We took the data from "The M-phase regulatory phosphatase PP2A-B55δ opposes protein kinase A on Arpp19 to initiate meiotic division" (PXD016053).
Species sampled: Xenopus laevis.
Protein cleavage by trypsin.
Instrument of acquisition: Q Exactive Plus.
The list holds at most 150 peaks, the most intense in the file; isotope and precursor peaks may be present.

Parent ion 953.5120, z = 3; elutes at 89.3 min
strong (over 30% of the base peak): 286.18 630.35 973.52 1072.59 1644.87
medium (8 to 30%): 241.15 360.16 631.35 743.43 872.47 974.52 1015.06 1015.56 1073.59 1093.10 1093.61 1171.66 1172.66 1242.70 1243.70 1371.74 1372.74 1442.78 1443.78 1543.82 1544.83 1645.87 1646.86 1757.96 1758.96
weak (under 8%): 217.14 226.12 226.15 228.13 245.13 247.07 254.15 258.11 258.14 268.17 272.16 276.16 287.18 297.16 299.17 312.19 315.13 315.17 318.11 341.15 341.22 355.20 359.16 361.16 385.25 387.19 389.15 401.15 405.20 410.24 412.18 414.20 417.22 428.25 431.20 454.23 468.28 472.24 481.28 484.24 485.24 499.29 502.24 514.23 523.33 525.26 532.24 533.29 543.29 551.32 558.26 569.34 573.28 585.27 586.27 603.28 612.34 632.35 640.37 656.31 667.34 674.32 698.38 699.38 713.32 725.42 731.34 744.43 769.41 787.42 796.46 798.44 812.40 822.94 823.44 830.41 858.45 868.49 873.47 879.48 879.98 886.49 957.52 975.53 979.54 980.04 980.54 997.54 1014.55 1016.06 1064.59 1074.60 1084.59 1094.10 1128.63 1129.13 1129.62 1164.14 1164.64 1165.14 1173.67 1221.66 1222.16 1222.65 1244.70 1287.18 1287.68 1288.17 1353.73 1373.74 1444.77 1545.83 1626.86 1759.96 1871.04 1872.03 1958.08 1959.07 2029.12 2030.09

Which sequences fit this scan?
#1 TALMDAAGVASLLTTAEAVVTEIPKEEK (90%)

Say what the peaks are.
y(2) 276.16; y(3) 405.20; y(4) 533.29; y(5) 630.35; y(6) 743.43; y(7) 872.47; y(8) 973.52; y(9) 1072.59; y(10) 1171.66; y(11) 1242.70; y(12) 1371.74; y(13) 1442.78; y(14) 1543.82; y(15) 1644.87; y(15)^2 822.94; y(16) 1757.96; y(16)^2 879.48; y(17) 1871.04; y(18) 1958.08; y(18)^2 979.54; y(19) 2029.12; y(19)^2 1015.06; y(20)^2 1064.59; y(21)^2 1093.10; y(22)^2 1128.63; y(23)^2 1164.14; y(24)^2 1221.66; y(25)^2 1287.18; y(25)^3 858.45; b(3) 286.18; b(4) 417.22; b(5) 532.24; b(6) 603.28; b(7) 674.32; b(8) 731.34; b(9) 830.41; y(2)-H2O 258.14; y(3)-H2O 387.19; y(5)-H2O 612.34; y(6)-H2O 725.42; y(12)-H2O 1353.73; y(15)-H2O 1626.86; y(21)-NH3^2 1084.59; b(3)-H2O 268.17; b(5)-H2O 514.23; b(6)-H2O 585.27; b(7)-H2O 656.31; b(9)-H2O 812.40; internal LM-CO 217.14; internal PK 226.15; internal AGV 228.13; internal LM 245.13; internal MD 247.07; internal ASL-H2O 254.15; internal DAA 258.11; internal ASL 272.16; internal AAGV 299.17; internal DAAG 315.13; internal GVAS 315.17; internal MDA 318.11; internal PKE 355.20; internal LMD 360.16; internal ASLL 385.25; internal MDAA 389.15; internal ALMD 431.20; internal EIPK 468.28; internal PKEE 484.24; b(3)+i 287.18; internal LMD+i 361.16; b(6)-H2O+i 586.27; y(5)+i 631.35; y(5)+2i 632.35; y(6)+i 744.43; y(15)^2+i 823.44; y(7)+i 873.47; y(16)^2+i 879.98; y(8)+i 974.52; y(8)+2i 975.53; y(18)^2+i 980.04; y(18)^2+2i 980.54; y(19)^2+i 1015.56; y(19)^2+2i 1016.06; y(9)+i 1073.59; y(9)+2i 1074.60; y(21)^2+i 1093.61; y(21)^2+2i 1094.10; y(22)^2+i 1129.13; y(22)^2+2i 1129.62; y(23)^2+i 1164.64; y(23)^2+2i 1165.14; y(10)+i 1172.66; y(10)+2i 1173.67; y(24)^2+i 1222.16; y(24)^2+2i 1222.65; y(11)+i 1243.70; y(11)+2i 1244.70; y(25)^2+i 1287.68; y(25)^2+2i 1288.17; y(12)+i 1372.74; y(12)+2i 1373.74; y(13)+i 1443.78; y(13)+2i 1444.77; y(14)+i 1544.83; y(14)+2i 1545.83; y(15)+i 1645.87; y(15)+2i 1646.86; y(16)+i 1758.96; y(16)+2i 1759.96; y(17)+i 1872.03